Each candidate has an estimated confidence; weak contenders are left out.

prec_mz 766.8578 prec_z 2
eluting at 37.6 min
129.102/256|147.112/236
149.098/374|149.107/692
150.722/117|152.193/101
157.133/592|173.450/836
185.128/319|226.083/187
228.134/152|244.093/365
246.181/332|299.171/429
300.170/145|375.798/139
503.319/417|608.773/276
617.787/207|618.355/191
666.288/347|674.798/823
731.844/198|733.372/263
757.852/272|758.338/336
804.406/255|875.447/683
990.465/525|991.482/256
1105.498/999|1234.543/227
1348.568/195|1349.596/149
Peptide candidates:
1. ALNEN[+0.9840]DAADDKEVK (very high)
Modified residues: deamidation on N5
Elemental formula: C62H101N17O28
Intensity explained: 70%
Cleavages seen: 10 of 13
Measured neutral mass: 1531.701 Da
What each peak is: y1 147.112, y2 246.181, y4 503.319, y6 733.372, y7 804.406, y8 875.447, y9 990.465, y10 1105.498, y11 1234.543, y12++ 674.798, b2 185.128, b3 299.171, y1-H2O 129.102, y11-H2O++ 608.773, y12-NH3++ 666.288, a2 157.133, parent-H2O++ 757.852, parent-NH3++ 758.338, internal-NE-H2O 226.083, internal-LN 228.134, internal-NE 244.093

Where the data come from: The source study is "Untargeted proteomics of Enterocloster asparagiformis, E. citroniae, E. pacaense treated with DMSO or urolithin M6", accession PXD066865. Conditions of this sample: material: cell lysate; treatment: vehicle (DMSO); time: 4 h. Proteins were cut into peptides with trypsin. The mass spectrometer was Orbitrap Fusion.